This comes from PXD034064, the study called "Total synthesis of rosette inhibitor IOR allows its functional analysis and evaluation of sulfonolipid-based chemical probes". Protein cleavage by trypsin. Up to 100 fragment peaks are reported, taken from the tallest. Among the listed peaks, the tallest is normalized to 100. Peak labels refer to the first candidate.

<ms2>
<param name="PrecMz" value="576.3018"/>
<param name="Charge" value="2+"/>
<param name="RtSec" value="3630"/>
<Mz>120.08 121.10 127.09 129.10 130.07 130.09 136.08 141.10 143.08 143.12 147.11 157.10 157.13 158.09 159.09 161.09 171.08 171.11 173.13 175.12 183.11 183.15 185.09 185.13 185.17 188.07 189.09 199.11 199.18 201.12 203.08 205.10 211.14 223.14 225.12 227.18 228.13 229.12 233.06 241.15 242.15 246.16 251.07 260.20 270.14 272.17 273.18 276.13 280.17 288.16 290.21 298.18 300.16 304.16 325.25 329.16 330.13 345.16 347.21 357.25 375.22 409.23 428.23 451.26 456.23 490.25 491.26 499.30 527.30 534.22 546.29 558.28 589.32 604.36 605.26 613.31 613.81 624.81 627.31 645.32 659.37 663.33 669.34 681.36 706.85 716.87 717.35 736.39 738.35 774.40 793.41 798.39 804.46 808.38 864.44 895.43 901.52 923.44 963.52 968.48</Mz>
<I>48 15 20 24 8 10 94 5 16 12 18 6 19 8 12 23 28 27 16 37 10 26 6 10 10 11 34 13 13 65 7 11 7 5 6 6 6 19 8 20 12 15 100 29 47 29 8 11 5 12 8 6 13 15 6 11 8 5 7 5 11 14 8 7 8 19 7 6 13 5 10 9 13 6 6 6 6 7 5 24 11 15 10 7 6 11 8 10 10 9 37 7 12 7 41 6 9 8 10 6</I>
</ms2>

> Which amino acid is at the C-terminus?
Lysine, written K.

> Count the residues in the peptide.
Length: 11 residues.

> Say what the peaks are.
147.11 → y1
260.20 → y2
375.22 → y3
490.25 → y4
589.32 → y5
736.39 → y6
793.41 → y7
864.44 → y8
963.52 → y9
189.09 → b2
288.16 → b3
129.10 → y1-H2O
130.09 → y1-NH3
171.08 → b2-H2O
270.14 → b3-H2O
161.09 → a2
228.13 → internal VAG
276.13 → internal AGF
330.13 → internal VDD
120.08 → Imm-F

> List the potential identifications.
STVAGFVDDLK
P(correct): 0.99

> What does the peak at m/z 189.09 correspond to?
m/z 189.09 corresponds to b2, i.e. the first 2 residues (ST), charge 1+.

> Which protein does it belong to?
HS24/P52 protein (PTSG_04156, F2U6R9, Salpingoeca rosetta), residues 318 to 328.

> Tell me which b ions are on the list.
b2 and b3.